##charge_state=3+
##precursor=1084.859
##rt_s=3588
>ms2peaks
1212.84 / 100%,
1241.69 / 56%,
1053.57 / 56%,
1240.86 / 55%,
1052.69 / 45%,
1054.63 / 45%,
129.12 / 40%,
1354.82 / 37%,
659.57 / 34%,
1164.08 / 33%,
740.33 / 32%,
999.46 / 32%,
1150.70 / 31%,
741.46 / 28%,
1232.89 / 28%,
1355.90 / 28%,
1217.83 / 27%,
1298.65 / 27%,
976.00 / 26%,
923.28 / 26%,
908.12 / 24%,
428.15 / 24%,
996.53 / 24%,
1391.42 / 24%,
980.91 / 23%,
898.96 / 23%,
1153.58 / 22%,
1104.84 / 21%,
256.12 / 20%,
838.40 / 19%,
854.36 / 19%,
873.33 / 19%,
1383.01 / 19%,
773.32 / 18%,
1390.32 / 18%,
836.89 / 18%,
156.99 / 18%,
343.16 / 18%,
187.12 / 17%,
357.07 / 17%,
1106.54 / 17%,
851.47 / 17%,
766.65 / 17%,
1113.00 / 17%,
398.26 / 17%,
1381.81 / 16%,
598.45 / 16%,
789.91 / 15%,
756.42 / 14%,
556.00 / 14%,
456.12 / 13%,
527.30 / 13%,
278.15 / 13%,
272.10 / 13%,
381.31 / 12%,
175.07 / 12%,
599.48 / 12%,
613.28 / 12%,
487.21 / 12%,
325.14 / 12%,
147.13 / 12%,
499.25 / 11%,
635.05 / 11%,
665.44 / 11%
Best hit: GVVSMANNGPNTNGSQFFITYGKQPHLDMK - 0.90
PTMs: none | Cleavages seen: 14 of 29 | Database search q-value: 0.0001 | Species: Mus musculus | Observed mass: 3251.555 Da
Peak assignments: y9 1053.57; y22²⁺ 1240.86; y9+i 1054.63; a2 or y1-H2O 129.12; y24²⁺ 1354.82; y11²⁺ or b7 659.57; y6 740.33; y17²⁺ 999.46; y8 996.53; b3 256.12; b17²⁺ 838.40; b8 773.32; y25²⁺ 1390.32; b2 156.99; b4 343.16; y19²⁺ 1106.54; y7-NH3 851.47; b6-H2O or y9²⁺ 527.30; y2 278.15; b4-H2O 325.14; y1 147.13

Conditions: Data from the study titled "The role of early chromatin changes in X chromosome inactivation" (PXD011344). The analysed material came from Mus musculus. Experimental condition: strain: TX1072 female embryonic stem cell line or derived clone; material: embryonic stem cell nuclear extract; extract: anti-FLAG immunoprecipitation, on-bead digest. Proteolysis was carried out with trypsin. Recorded with HCD fragmentation (instrument: Orbitrap Fusion). Fragment m/z values are accurate only to about 0.5.